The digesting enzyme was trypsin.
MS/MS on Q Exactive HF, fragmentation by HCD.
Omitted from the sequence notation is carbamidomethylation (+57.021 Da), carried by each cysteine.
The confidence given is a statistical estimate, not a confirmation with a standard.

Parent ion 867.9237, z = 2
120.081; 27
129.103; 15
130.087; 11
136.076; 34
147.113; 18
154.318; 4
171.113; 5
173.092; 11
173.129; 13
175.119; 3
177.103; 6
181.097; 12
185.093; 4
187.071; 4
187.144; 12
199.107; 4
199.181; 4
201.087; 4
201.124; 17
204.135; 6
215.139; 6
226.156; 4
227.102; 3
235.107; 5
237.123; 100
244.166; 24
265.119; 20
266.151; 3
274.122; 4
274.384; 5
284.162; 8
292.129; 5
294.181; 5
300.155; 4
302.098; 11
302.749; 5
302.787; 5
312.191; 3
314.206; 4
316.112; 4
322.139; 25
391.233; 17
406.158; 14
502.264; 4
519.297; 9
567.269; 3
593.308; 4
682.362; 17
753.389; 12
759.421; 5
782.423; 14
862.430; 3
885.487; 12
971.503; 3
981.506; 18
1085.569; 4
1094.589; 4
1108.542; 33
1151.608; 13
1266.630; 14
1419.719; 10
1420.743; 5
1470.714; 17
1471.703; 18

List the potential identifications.
1. TYGFDGLDLAYQFPK | 99%

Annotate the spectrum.
120.08 = Imm-F, 129.10 = y1-H2O+, 130.09 = y1-NH3+, 136.08 = Imm-Y, 147.11 = y1+, 171.11 = internal-GL, 226.16 = y2-H2O+, 235.11 = internal-AY, 237.12 = a2+, 244.17 = y2+, 265.12 = b2+, 292.13 = internal-YQ, 300.16 = internal-DLA, 322.14 = b3+, 391.23 = y3+, 502.26 = y4-NH3+, 519.30 = y4+, 682.36 = y5+, 753.39 = y6+, 981.51 = y8+, 1094.59 = y9+, 1151.61 = y10+, 1266.63 = y11+, 1470.71 = y13+
Probable second peptide in the scan: SLLPTLPNDYPFTVR (2+, m/z 866.97): 175.12 = y1+, 201.12 = b2+, 314.21 = b3+, 782.42 = y6+, 1108.54 = y9+, 1419.72 = y12+